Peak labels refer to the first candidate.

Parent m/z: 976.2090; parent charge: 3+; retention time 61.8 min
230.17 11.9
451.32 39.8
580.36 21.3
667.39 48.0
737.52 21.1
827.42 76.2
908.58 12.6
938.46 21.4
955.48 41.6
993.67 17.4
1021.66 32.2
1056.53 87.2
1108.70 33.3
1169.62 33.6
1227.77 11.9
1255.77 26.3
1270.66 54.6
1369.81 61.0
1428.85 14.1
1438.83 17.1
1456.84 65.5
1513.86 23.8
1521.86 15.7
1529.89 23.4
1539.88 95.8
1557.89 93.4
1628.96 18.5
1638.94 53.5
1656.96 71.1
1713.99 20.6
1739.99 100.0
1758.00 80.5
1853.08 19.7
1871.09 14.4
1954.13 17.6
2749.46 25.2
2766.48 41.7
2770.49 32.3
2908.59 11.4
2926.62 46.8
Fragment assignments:
mz,ion
451.32,y1 +K[TMTpro]
580.36,y2 +E
667.39,y3 +S
827.42,y4 +C[Carbamidomethyl]
955.48,y5 +Q
1056.53,y6 +T
1169.62,y7 +L
1270.66,y8 +T
737.52,b1 +[TMTpro]-K[TMTpro]
908.58,b4 +GGG
1021.66,b5 +I
1108.70,b6 +S
1255.77,b7 +F
1369.81,b8 +N
1456.84,b9 +S
1557.89,b10 +T
1656.96,b11 +V
1758.00,b12 +T
1871.09,b13 +L
938.46,y5-17
1438.83,b9-18
1539.88,b10-18
1638.94,b11-18
1739.99,b12-18
1853.08,b13-18
1954.13,b14-18
993.67,a5
1227.77,a7
1428.85,a9
1529.89,a10
1628.96,a11
2926.62,precursor
Possible sequences:
  [TMTpro]-K[TMTpro]GGGISFNSTVTLTQC[Carbamidomethyl]SEK[TMTpro]	confident
PTMs: a TMTpro tag on the N-terminus, a TMTpro tag on K1, carbamidomethylation on C16 and a TMTpro tag on K19; Precursor error: +0.0 ppm; Source protein: Developmentally-regulated GTP-binding protein 2 (Drg2, A6HF46); Protein's organism: Rattus norvegicus

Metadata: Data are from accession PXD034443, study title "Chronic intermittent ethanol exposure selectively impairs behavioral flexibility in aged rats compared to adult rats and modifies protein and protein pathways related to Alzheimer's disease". The sample is from Rattus norvegicus. Proteolysis: trypsin. Acquisition instrument: Q Exactive HF.